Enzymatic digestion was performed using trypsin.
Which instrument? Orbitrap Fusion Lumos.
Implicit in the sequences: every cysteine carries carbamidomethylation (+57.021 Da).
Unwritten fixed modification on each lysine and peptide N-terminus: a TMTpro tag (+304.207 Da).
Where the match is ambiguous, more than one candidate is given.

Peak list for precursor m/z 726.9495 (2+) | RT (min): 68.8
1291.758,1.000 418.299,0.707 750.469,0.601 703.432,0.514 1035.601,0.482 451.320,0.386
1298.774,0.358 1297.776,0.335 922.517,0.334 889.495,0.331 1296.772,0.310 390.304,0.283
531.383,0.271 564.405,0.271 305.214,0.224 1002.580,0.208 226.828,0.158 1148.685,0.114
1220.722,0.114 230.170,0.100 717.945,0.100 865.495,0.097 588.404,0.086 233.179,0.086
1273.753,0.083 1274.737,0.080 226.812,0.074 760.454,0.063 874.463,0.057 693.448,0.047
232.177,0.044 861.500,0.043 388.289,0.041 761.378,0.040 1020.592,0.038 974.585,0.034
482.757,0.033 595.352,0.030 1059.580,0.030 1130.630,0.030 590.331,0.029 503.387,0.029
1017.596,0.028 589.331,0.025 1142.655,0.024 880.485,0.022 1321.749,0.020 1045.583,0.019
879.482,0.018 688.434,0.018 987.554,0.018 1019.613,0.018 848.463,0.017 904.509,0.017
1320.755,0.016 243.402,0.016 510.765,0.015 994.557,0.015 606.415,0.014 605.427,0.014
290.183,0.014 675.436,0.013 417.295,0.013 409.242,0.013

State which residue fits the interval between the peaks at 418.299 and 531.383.
Delta = 113.084; match: leucine or isoleucine (L/I) (residue mass 113.084).

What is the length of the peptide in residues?
The peptide is 8 residues long.

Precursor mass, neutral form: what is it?
The m/z less the proton mass (1.00728), all multiplied by 2, is 1451.884 Da.

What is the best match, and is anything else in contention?
ILGN[Deamidated]GELK [99%]

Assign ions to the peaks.
| m/z | ion |
|---|---|
| 418.299 | b1 |
| 750.469 | y4 |
| 703.432 | b4 |
| 1035.601 | y7 |
| 451.320 | y1 |
| 922.517 | y6 |
| 889.495 | b6 |
| 390.304 | a1 |
| 531.383 | b2 |
| 564.405 | y2 |
| 305.214 | tag ion |
| 1002.580 | b7 |
| 717.945 | precursor-H2O^2 |
| 865.495 | y5 |
| 588.404 | b3 |
| 760.454 | b5 |
| 693.448 | y3 |
| 861.500 | a6 |
| 974.585 | a7 |
| 503.387 | a2 |
| 1017.596 | y7-H2O |
| 848.463 | y5-NH3 |
| 904.509 | y6-H2O |
| 675.436 | y3-H2O |

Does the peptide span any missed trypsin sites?
None.

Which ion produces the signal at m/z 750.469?
m/z 750.469 corresponds to y4, i.e. the last 4 residues (GELK), charge 1+.